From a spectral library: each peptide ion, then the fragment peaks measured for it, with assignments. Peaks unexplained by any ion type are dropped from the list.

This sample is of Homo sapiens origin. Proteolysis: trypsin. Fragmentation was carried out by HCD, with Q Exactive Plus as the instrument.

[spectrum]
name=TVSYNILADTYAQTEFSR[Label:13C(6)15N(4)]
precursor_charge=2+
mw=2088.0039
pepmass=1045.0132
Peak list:
mass=1411.675;height=1000 y12
mass=1298.591;height=856 y11
mass=1227.558;height=424 y10
mass=1112.525;height=337 y9
mass=173.129;height=279 a2
mass=1524.758;height=237 y13
mass=365.146;height=233 int. SYN
mass=1638.816;height=209 y14
mass=848.416;height=198 y7
mass=201.124;height=189 b2
mass=1011.482;height=141 y8
mass=548.254;height=128 y9-NH3 2+
mass=478.231;height=125 int. SYNI
mass=678.349;height=122 b6
mass=288.155;height=118 b3
mass=270.144;height=108 b3-H2O
mass=547.248;height=105 b5-H2O
mass=649.318;height=101 y5
mass=278.113;height=97 int. YN
mass=565.261;height=89 b5
mass=433.208;height=88 b4-H2O
mass=251.103;height=87 int. SY
mass=660.332;height=87 b6-H2O
mass=419.227;height=85 y3
mass=185.128;height=75 y1
mass=777.375;height=75 y6
mass=1280.575;height=75 y11-H2O
mass=223.109;height=75 int. SY-CO
mass=661.324;height=70 b6-NH3
mass=200.140;height=68 int. NI-CO
mass=1888.903;height=67 y16
mass=228.134;height=55 int. NI
mass=1295.611;height=44 b12-NH3
mass=391.198;height=43 int. YNI
mass=464.218;height=42 int. VSYN
mass=1209.541;height=42 y10-H2O
mass=1393.673;height=40 y12-H2O
mass=451.227;height=38 b4
mass=341.219;height=34 int. NIL
mass=774.398;height=34 b7-NH3
mass=272.164;height=33 y2
mass=230.112;height=29 int. QT
Confidence in the match: very high

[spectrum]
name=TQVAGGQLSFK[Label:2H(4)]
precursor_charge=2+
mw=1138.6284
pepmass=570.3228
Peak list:
mass=230.113;height=1000 b2
mass=811.461;height=520 y8
mass=910.531;height=460 y9
mass=740.423;height=304 y7
mass=329.183;height=178 b3
mass=151.138;height=172 y1
mass=133.128;height=144 y1-H2O
mass=120.081;height=141 imm F
mass=385.239;height=129 y3
mass=212.104;height=108 b2-H2O
mass=213.088;height=102 b2-NH3
mass=186.088;height=94 int. AGG
mass=498.319;height=81 y4
mass=202.119;height=80 a2
Confidence in the match: very high

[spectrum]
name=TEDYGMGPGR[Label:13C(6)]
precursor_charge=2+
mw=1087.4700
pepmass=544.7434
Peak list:
mass=203.103;height=1000 a2
mass=580.299;height=550 y6
mass=231.098;height=469 b2
mass=743.361;height=437 y7
mass=392.236;height=286 y4
mass=346.125;height=276 b3
mass=523.276;height=126 y5
mass=136.076;height=117 imm Y
mass=375.209;height=95 y4-NH3
mass=335.215;height=84 y3
mass=318.186;height=82 y3-NH3
mass=213.088;height=72 b2-H2O
mass=328.117;height=64 b3-H2O
mass=181.140;height=50 y1
mass=245.079;height=41 int. ED
mass=227.067;height=36 int. ED-H2O
mass=840.385;height=35 y8-H2O
mass=563.275;height=32 y6-NH3
mass=164.114;height=19 y1-NH3
mass=212.105;height=18 int. GPG
mass=155.082;height=18 int. GP
Confidence in the match: very high

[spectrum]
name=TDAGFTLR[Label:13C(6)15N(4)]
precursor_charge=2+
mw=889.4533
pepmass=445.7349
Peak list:
mass=120.081;height=1000 imm F
mass=674.388;height=491 y6
mass=217.082;height=328 b2
mass=603.350;height=318 y5
mass=189.087;height=229 a2
mass=789.413;height=172 y7
mass=185.127;height=111 y1
mass=546.328;height=84 y4
mass=298.210;height=34 y2
mass=306.145;height=26 int. GFT
mass=771.410;height=24 y7-H2O
mass=199.071;height=24 b2-H2O
mass=656.377;height=24 y6-H2O
mass=288.123;height=23 b3
Confidence in the match: very high